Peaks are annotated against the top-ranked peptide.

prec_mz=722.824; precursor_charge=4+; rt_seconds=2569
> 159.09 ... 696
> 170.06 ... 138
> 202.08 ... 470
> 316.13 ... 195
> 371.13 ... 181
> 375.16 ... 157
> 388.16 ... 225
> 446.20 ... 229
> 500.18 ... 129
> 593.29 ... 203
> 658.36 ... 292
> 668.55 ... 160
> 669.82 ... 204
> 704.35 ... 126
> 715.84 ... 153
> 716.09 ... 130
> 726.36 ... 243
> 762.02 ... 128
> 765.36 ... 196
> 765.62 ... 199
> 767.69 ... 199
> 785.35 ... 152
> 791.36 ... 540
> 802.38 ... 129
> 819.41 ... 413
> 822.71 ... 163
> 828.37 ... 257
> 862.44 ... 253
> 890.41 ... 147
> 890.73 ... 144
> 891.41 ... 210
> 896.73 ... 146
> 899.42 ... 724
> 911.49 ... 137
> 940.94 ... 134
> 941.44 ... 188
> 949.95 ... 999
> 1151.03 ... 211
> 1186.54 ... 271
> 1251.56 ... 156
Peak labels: 765.36 y6, 669.82 y11++, 726.36 y12++ +L, 819.41 y14++ +SV, 899.42 y15++ +C[Carbamidomethyl], 949.95 y16++ +T, 1151.03 y20++, 767.69 y20+++, 1186.54 y21++ +A, 791.36 y21+++, 202.08 b2 +SN, 388.16 b3 +W, 890.41 y15-H2O++, 940.94 y16-H2O++, 941.44 y16-NH3++, 371.13 b3-NH3, 500.18 b4-NH3, 316.13 int. WE, 159.09 imm W
Putative peptide: SNWEAGN[Ammonia-loss]TFTC[Carbamidomethyl]SVLHEGLHNHHTEK
ID confidence: 35%
Other contenders: none found

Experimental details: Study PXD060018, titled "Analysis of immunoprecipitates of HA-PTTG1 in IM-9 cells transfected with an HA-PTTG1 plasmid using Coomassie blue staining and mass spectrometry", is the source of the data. Sampled organism(s): Homo sapiens. Sample conditions: strain: IM-9; material: cells; genotype: overexpression of HA-PTTG1; treatment: anti-HA immunoprecipitation (bait HA-PTTG1); extract: anti-HA agarose immunoprecipitate, SDS-PAGE gel bands. Enzymatic digestion was performed using trypsin. Fragmentation by HCD; spectra measured on LTQ Orbitrap.